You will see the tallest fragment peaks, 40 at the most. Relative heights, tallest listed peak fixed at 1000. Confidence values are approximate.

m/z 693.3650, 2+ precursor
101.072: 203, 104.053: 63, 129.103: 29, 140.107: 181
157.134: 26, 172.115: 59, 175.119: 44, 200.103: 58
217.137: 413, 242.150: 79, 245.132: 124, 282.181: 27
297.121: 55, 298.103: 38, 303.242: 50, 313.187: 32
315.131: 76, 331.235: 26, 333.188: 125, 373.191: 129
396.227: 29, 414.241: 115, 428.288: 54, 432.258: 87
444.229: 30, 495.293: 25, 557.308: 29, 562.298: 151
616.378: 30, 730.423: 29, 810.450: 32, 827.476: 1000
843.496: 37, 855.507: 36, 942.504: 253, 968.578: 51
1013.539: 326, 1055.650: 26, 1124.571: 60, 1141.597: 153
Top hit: MLQADPNK[Propionyl]VSAR [very likely]
PTMs: propionylation on K8
Formula: C58H100N18O19S
Monoisotopic mass: 1384.7133 Da
Source protein: RNA-splicing ligase RtcB homolog (RTCB, Q9Y3I0)
Position in protein: 199-210
Residues the ladder does not order: M1-L2, S10-A11
Explained peaks:
immonium Q: 101.07
immonium M: 104.05
y1: 175.12
internal QA: 200.10
a2: 217.14
internal LQ: 242.15
b2: 245.13
internal LQA: 313.19
internal QAD: 315.13
y3: 333.19
b3: 373.19
internal PNK[Propionyl]: 396.23
y7²⁺: 414.24
y4: 432.26
b4: 444.23
internal PNK[Propionyl]V: 495.29
y10-H2O²⁺: 562.30
y5: 616.38
y6: 730.42
y7-NH3: 810.45
y7: 827.48
y8: 942.50
y9: 1013.54
y10-NH3: 1124.57
y10: 1141.60

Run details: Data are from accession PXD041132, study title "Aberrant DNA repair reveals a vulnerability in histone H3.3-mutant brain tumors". The sample under study is from Homo sapiens. Enzyme: trypsin. Setup: Q Exactive HF, HCD.